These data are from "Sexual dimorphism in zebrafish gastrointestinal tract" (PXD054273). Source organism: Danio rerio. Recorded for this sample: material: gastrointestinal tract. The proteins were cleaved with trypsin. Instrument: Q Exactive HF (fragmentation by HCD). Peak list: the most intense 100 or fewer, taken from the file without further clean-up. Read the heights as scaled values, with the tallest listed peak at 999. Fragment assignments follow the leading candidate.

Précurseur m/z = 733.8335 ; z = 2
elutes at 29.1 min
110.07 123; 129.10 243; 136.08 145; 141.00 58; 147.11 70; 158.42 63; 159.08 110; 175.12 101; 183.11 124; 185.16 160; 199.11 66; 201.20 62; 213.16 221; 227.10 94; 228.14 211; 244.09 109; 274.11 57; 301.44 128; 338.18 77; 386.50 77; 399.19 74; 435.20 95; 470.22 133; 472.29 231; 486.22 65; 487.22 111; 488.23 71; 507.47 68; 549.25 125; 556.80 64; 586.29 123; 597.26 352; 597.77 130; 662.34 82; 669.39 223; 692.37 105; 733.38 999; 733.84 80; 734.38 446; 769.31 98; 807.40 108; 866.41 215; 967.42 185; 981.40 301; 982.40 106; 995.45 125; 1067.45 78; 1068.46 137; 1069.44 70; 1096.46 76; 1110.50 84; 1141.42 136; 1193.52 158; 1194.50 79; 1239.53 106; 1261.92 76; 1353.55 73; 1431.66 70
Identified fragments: 147.11 y1 +K | 435.20 y3 +C[Carbamidomethyl]Q | 549.25 y4 +N | 662.34 y5 +I | 866.41 y7 +GF | 995.45 y8 +E | 1110.50 y9 +D | 1239.53 y10 +E | 1353.55 y11 +N | 228.14 b2 +LN | 129.10 y1-H2O
Assignment: LNEDEGFINC[Carbamidomethyl]QK
Match probability: 99%
Calculated mass: 1465.6507 Da | Mass error: +1.2 ppm | Bond coverage: 9 of 11 | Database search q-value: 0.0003 | Protein match: Uncharacterized protein LOC101886059 (si:ch211-271e10.2, A0A8M1P9Z6) | Cleavage: one end was not made by the enzyme